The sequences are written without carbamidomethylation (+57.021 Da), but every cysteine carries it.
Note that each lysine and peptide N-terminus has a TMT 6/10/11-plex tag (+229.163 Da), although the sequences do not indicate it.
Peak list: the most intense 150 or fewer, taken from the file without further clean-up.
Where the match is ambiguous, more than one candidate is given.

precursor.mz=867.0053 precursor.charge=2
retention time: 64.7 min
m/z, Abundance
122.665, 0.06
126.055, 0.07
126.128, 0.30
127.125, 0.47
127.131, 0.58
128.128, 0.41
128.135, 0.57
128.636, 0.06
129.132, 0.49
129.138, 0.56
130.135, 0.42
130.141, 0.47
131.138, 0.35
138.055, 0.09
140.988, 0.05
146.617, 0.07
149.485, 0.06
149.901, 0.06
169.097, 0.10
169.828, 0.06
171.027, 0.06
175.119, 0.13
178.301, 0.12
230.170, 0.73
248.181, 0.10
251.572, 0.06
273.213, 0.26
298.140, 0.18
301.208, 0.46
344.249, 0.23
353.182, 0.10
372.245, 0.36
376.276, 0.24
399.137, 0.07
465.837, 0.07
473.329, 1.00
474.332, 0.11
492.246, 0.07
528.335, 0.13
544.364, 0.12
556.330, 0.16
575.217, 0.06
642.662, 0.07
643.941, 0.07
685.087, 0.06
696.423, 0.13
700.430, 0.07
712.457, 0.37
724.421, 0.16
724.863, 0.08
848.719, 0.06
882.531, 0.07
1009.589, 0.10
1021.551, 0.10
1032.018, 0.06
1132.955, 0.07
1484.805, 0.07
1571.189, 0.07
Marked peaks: {"376.276": "y_1", "473.329": "y_2", "544.364": "y_3", "712.457": "y_5", "1009.589": "y_8", "301.208": "b_1", "372.245": "b_2", "556.330": "b_4", "724.421": "b_6", "1021.551": "b_9", "273.213": "a_1", "344.249": "a_2", "528.335": "a_4", "696.423": "a_6", "169.097": "AP internal", "298.140": "PAE internal", "353.182": "APSP internal", "230.170": "intact tag", "126.128": "reporter ion", "127.125": "reporter ion", "127.131": "reporter ion", "128.128": "reporter ion", "128.135": "reporter ion", "129.132": "reporter ion", "129.138": "reporter ion", "130.135": "reporter ion", "130.141": "reporter ion", "131.138": "reporter ion", "474.332": "y_2 M+1"}
Likeliest peptide: AAPSPAPAEPAAPK
How sure: secure, 99%
Runners-up: none found
Chemical formula: C73[13C]8H131N17[15N]2O22
Theoretical neutral mass: 1731.9925 Da
Matched intensity: 83%
Backbone bonds with an ion: 8 of 13
Taxon: Mus musculus
Measured neutral mass: 1731.996 Da
Order taken from the database: P3-S4, P5-A6, P7-E9, P10-A11

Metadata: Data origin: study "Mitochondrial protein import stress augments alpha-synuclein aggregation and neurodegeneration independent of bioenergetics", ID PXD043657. The analysed material came from Mus musculus. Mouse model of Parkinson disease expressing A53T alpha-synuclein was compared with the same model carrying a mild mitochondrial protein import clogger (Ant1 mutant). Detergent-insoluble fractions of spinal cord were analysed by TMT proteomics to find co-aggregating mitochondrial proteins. The sample: material: spinal cord, Triton X-100 insoluble fraction; extract: 0.5% Triton X-100 insoluble fraction. The proteins were cleaved with trypsin. MS/MS acquired on Orbitrap Fusion Lumos.